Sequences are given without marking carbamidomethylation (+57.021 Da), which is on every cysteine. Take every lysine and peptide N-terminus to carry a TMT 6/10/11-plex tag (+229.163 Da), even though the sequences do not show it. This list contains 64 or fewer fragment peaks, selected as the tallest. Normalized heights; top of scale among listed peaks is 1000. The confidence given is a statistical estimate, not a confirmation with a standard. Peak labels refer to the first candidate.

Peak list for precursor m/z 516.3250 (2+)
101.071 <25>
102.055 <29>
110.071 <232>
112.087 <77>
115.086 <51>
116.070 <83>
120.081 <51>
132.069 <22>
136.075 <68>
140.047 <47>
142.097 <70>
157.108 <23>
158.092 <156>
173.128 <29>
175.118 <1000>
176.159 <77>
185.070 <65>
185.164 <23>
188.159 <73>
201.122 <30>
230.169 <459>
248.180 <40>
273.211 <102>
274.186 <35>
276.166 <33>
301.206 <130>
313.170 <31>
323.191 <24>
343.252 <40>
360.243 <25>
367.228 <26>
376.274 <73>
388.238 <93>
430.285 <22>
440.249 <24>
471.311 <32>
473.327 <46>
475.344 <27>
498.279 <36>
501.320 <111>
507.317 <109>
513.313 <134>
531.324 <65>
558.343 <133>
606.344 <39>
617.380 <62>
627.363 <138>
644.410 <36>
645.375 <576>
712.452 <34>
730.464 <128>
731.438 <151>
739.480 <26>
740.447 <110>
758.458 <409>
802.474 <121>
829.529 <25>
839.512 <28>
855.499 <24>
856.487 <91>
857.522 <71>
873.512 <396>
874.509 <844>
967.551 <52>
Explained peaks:
175.118 y1
274.186 y2
531.324 y5
644.410 y6
731.438 y7
301.206 b1
388.238 b2
501.320 b3
558.343 b4
645.375 b5
758.458 b6
857.522 b7
157.108 y1-H2O
158.092 y1-NH3
513.313 y5-H2O
627.363 b5-H2O
740.447 b6-H2O
839.512 b7-H2O
273.211 a1
360.243 a2
473.327 a3
617.380 a5
730.464 a6
829.529 a7
507.317 precursor-H2O++
173.128 int. SL-CO
201.122 int. SL
112.087 immonium R-NH3
230.169 whole tag
Potential peptides:
- ASLGSLVR [99%]
Theoretical neutral mass: 1030.6338 Da
Precursor mass error: +1.6 ppm
Bonds covered: 7 of 7
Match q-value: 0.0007
Source protein: Uncharacterized protein (NEMVEDRAFT_v1g245497, A7SIK0)
Protein positions: 240-247
Taxon: Nematostella vectensis
Neutral mass: 1030.635 Da
Residues the ladder does not order: none

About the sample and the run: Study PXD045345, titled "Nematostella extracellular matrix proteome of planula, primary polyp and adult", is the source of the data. Sample species: Nematostella vectensis. Experimental condition: material: decellularized mesoglea (extracellular matrix). Digestion: trypsin. Instrument = Q Exactive.